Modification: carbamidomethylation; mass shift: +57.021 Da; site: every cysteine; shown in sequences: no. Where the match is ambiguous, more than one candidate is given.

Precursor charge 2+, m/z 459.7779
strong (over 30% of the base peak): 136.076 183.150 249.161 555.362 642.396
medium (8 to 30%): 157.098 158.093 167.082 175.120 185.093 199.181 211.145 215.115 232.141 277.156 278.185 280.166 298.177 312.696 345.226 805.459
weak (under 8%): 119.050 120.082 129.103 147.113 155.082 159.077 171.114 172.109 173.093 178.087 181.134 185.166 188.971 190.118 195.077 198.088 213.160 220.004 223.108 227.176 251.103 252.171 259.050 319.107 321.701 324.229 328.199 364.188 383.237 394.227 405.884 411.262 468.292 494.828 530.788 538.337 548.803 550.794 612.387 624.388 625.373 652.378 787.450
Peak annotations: y6 (642.396), imm. Y (136.076), a2 (249.161), y5 (555.362), int(PL-CO) (183.150), int(SP-CO) (157.098), y3 (345.226), b2 (277.156), y1 (175.120), y5++ (278.185), y7 (805.459), int(SP) (185.093), int(PL) (211.145), y2 (232.141), y1-NH3 (158.093), int(SP-H2O) (167.082), y2-NH3 (215.115), int(SPL) (298.177), y6-H2O++ (312.696), int(LI-CO) (199.181), int(SPL-H2O) (280.166), y3-NH3 (328.199), y6++ (321.701), b3 (364.188), int(YS) (251.103), y6-H2O (624.388), y7-H2O (787.450), int(YS-CO) (223.108), y6-NH3 (625.373), int(IG) (171.114), y5-NH3 (538.337), y7-H2O++ (394.227), int(SPLI) (411.262), int(PLI) (324.229), int(LI) (227.176)
Candidate sequences:
1. LYSPLIGR 99%
Error: +8.5 ppm; Share of listed intensity explained: 88%; Bonds covered: 6 of 7; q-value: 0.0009; Taxon: Mytilus galloprovincialis

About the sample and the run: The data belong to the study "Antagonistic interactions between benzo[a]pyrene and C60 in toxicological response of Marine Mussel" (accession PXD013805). In terms of species, the sample is from Mytilus galloprovincialis. The sample: material: digestive gland. The proteins underwent trypsin digestion. Measured on LTQ Orbitrap Velos.